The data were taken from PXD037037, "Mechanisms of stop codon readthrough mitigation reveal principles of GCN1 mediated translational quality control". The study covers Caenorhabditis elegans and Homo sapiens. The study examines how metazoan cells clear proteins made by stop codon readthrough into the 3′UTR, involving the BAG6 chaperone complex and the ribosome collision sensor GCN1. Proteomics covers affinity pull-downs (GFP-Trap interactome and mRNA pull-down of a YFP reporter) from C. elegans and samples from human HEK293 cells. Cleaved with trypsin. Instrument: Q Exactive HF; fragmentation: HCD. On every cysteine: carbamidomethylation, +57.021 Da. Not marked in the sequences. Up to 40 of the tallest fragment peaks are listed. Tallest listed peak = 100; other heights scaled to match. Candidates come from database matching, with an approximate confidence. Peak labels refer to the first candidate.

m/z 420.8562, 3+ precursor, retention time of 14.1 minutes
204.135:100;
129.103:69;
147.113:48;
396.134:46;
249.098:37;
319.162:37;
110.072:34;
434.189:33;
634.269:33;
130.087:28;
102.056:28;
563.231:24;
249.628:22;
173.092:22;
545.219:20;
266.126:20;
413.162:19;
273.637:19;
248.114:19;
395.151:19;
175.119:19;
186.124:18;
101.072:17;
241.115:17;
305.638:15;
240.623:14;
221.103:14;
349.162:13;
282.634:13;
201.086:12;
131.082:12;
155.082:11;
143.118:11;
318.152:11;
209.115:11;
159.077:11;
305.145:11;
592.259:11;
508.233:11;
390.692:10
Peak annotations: {"y1 +K": 147.113, "y2 +G": 204.135, "y3 +D": 319.162, "y4 +D": 434.189, "y5 +E": 563.231, "y6 +A": 634.269, "b2 +QH": 266.126, "b3 +M[+15.9949]": 413.162, "y1-H2O": 129.103, "y1-NH3": 130.087, "y2-H2O": 186.124, "y5-H2O": 545.219, "b2-H2O": 248.114, "b2-NH3": 249.098, "b3-CH4SO": 349.162, "b3-H2O": 395.151, "b3-NH3": 396.134, "b4-H2O": 508.233, "b5-H2O++": 305.145, "b5-NH3++": 305.638, "a1": 101.072, "int(TA-H2O)": 155.082, "int(TA)": 173.092, "int(AE)": 201.086, "E immonium": 102.056, "H immonium": 110.072}
Top hit: QHM[+15.9949]LTAEDDGK
Confidence: 99%
Next best: -
Formula: C50H81N15O21S; Theoretical neutral mass: 1259.5452 Da; Mass error: +1.2 ppm; Intensity explained: 79%; Protein's organism: Caenorhabditis elegans; Measured neutral mass: 1259.547 Da; Residues whose order the peaks leave open: Q1-H2, L4-T5